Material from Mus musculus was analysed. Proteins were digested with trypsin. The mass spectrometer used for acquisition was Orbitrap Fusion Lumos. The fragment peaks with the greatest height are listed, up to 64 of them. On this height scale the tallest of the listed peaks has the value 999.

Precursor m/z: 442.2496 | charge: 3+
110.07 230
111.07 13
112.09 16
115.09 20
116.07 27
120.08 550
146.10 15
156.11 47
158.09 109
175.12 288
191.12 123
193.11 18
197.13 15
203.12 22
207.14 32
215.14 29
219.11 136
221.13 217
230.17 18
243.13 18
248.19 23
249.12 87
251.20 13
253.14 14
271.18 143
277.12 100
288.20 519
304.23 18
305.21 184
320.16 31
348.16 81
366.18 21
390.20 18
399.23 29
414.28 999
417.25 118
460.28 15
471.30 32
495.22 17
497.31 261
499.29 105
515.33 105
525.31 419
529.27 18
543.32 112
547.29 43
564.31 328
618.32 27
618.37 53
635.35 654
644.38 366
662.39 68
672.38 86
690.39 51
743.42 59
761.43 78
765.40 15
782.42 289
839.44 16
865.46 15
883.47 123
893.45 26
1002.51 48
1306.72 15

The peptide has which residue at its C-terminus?
Arginine (R)

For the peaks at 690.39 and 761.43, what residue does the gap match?
The observed gap, 71.04, agrees with the residue mass of alanine (A), 71.04.

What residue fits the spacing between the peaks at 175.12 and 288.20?
Difference 113.08, in line with leucine or isoleucine (L/I) (residue mass 113.08).

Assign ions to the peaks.
175.12 -> y1+ | 288.20 -> y2+ | 417.25 -> y3+ | 564.31 -> y4+ | 635.35 -> y5+ | 782.42 -> y6+ | 883.47 -> y7+ | 543.32 -> b2+ | 690.39 -> b3+ | 761.43 -> b4+ | 158.09 -> y1-NH3+ | 271.18 -> y2-NH3+ | 399.23 -> y3-H2O+ | 547.29 -> y4-NH3+ | 618.32 -> y5-NH3+ | 765.40 -> y6-NH3+ | 865.46 -> y7-H2O+ | 525.31 -> b2-H2O+ | 672.38 -> b3-H2O+ | 743.42 -> b4-H2O+ | 414.28 -> a1+ | 515.33 -> a2+ | 662.39 -> a3+ | 191.12 -> internal-FA-CO | 215.14 -> internal-EL-CO | 219.11 -> internal-FA | 221.13 -> internal-TF-CO | 243.13 -> internal-EL | 249.12 -> internal-TF | 277.12 -> internal-FE | 320.16 -> internal-TFA | 348.16 -> internal-AFE | 366.18 -> internal-FAF | 390.20 -> internal-FEL | 495.22 -> internal-FAFE | 110.07 -> imm H | 112.09 -> imm R-NH3 | 120.08 -> imm F | 305.21 -> cleaved tag

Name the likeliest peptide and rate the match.
(+304.21)-HTFAFELR (near certain, 99%)